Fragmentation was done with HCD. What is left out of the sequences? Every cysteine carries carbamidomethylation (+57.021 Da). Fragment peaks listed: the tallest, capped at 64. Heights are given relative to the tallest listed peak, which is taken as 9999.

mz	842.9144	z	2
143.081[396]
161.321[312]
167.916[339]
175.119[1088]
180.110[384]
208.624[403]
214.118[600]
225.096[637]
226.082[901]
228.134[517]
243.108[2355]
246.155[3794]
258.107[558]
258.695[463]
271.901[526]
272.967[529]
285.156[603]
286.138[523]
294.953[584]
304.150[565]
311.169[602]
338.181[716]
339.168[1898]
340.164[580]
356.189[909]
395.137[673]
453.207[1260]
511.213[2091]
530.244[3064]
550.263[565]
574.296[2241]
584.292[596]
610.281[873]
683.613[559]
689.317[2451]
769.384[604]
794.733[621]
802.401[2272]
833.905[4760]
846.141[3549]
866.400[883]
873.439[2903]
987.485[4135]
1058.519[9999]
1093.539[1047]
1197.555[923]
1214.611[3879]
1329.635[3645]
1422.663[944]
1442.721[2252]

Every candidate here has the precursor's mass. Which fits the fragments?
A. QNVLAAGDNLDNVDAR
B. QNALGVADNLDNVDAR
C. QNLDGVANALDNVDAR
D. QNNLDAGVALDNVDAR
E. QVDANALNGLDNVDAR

Best fit: C
The b and y ions that match come to 8 for A, 8 for B, 13 for C, 8 for D and 6 for E.

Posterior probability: 0.99
Annotation: 175.12: y1, 246.16: y2, 574.30: y5, 689.32: y6, 802.40: y7, 873.44: y8, 987.49: y9, 1058.52: y10, 1214.61: y12, 1329.64: y13, 1442.72: y14, 243.11: b2, 356.19: b3, 225.10: b2-H2O, 226.08: b2-NH3, 338.18: b3-H2O, 339.17: b3-NH3, 453.21: b4-H2O, 511.21: b5-NH3, 610.28: b6-NH3, 866.40: b9-NH3, 833.91: prec-H2O++, 214.12: internal NV, 228.13: internal NL, 285.16: internal VAN, 286.14: internal LDG